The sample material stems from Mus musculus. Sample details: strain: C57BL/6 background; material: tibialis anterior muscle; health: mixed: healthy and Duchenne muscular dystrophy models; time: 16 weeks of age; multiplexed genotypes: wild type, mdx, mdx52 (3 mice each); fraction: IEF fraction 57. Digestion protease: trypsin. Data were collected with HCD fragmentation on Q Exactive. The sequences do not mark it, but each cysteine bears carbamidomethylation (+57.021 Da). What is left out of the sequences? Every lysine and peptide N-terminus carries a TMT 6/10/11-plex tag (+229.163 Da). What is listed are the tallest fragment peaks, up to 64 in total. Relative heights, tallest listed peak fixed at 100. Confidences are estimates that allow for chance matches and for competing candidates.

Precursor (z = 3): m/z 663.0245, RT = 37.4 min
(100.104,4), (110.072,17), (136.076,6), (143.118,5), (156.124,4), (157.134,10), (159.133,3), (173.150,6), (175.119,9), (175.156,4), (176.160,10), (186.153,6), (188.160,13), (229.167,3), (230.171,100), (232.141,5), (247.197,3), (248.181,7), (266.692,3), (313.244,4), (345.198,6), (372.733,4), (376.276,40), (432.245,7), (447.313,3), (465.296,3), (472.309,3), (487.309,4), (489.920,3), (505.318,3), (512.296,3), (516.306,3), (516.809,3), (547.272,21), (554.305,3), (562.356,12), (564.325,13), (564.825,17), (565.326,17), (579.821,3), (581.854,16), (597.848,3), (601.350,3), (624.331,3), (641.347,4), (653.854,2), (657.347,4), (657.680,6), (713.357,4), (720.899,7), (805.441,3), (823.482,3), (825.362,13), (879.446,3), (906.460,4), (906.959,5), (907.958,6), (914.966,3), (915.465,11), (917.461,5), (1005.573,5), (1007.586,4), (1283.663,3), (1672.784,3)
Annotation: y1 +K (376.276); y2 +W (562.356); y4 +NE (805.441); y5(2+) +K (581.854); y7(2+) +YD (720.899); b1 +W(ox) (432.245); b2 +D (547.272); b4 +YD (825.362); b7(2+) +KNE (713.357); parent-NH3(3+) (657.347); int(KNE) (601.350); immonium Y (136.076); cleaved tag (230.171); parent-NH3(3+)+i (657.680)
Possible identities:
1) W(ox)DYDKNEWK (fairly high)
Elemental formula: C84[13C]12H138N17[15N]3O25 | Theoretical neutral mass: 1986.0456 Da | Precursor mass error: +3.1 ppm | Matched intensity: 47% | Bonds covered: 6 of 8 | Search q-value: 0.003 | Taxon: Mus musculus | Stretches of unproven order: Y3-D4, N6-E7